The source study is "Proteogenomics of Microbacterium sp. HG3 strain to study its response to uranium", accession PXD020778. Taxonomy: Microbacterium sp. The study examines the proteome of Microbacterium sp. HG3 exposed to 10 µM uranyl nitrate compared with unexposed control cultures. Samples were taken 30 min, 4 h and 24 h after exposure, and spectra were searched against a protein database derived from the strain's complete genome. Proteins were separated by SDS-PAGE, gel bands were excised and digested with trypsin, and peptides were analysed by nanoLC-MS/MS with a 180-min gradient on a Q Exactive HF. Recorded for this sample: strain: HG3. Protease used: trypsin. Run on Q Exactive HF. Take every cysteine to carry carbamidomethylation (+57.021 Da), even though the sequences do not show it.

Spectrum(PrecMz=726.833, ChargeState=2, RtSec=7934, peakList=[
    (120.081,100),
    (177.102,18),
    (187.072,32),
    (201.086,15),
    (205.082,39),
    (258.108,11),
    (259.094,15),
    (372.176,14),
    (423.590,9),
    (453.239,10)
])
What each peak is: y(2) (205.082) | b(2) (259.094) | b(3) (372.176) | y(2)-H2O (187.072) | b(4)-H2O (453.239) | internal AE (201.086) | internal AEG (258.108) | imm. F (120.081)
Possible identities:
  EELVEMIAEGFDA	0.90
Modifications: none; Chemical formula: C63H97N13O24S; Cleavages seen: 3 of 12; Observed mass: 1451.651 Da; Order not fixed by the main ion series: V4-F11, D12-A13